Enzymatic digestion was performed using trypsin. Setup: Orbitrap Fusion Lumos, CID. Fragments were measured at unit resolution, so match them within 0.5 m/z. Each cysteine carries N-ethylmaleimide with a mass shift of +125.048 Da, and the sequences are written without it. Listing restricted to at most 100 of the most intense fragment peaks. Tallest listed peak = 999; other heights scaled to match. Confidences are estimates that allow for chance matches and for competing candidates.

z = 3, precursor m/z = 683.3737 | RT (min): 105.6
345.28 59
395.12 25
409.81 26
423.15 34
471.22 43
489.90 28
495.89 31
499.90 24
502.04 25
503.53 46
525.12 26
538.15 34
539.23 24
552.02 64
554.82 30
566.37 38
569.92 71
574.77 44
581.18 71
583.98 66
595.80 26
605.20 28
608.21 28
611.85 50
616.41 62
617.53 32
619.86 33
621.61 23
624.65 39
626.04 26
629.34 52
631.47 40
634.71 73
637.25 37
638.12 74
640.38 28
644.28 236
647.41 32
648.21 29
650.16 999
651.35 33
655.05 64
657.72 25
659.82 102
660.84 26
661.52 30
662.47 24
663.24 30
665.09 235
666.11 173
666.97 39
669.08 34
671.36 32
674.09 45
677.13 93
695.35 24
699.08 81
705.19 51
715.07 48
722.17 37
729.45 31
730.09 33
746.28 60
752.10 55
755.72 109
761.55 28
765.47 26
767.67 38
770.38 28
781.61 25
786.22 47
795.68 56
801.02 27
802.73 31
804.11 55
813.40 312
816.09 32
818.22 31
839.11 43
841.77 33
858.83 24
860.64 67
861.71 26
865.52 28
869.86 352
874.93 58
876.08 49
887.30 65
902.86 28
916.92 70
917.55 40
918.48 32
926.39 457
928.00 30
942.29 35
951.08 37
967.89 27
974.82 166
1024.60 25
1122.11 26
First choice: VPLLDIELMHTAEQIPTK [0.99]
Calculated monoisotopic mass: 2047.1024 Da
Mass error: -1.5 ppm
Bonds covered: 7 of 17
Measured neutral mass: 2047.099 Da
Residues the ladder does not order: E7-I15, P16-K18
Fragment assignments:
345.28,y3
699.08,y12 2+
755.72,y13 2+
813.40,y14 2+
869.86,y15 2+
926.39,y16 2+
974.82,y17 2+